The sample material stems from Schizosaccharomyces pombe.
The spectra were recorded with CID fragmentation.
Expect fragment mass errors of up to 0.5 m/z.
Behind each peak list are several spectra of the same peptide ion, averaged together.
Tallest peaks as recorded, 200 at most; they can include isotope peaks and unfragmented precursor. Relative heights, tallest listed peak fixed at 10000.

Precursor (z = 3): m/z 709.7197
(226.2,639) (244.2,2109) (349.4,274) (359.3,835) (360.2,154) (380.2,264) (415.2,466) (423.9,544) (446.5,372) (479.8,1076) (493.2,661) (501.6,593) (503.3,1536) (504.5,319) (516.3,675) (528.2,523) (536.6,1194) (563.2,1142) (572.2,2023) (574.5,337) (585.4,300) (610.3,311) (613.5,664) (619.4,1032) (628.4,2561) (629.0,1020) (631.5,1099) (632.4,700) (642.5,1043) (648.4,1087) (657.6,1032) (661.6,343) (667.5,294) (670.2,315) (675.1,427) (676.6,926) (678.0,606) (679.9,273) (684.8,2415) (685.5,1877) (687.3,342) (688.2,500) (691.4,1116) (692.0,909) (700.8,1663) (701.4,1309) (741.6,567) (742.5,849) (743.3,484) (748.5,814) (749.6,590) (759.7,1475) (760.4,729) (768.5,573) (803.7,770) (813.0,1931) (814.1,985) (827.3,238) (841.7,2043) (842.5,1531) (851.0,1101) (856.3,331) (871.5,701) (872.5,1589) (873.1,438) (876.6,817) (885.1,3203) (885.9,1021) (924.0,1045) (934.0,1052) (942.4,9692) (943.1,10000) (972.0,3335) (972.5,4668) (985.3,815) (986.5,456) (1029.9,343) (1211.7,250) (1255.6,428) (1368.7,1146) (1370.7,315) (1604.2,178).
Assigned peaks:
- 226.2: y2-18
- 244.2: y2
- 359.3: y3
- 360.2: y3 13C
- 380.2: y7^2
- 503.3: y5
- 572.2: b11^2
- 619.4: b12-18^2
- 628.4: b12^2
- 631.5: y6
- 648.4: b7-18 or y18^3
- 684.8: b13^2
- 742.5: y7-17
- 813.0: b15^2
- 841.7: b16^2
- 872.5: y8
- 885.1: b17^2
- 924.0: y17^2
- 942.4: b18^2
- 972.5: y18^2
- 1211.7: y11
- 1255.6: b12
- 1368.7: b13
Leading candidate: SPPPAESHIILLIQQGSDPK
P(correct): 0.99
Lower-ranked matches: nothing close
PTMs: none
Formula: C95H155N25O30
Cleavages seen: 11 of 19
From protein: Enhancer of rudimentary homolog 1 (erh1, G2TRN4)
Residues: 2-21
Organism: Schizosaccharomyces pombe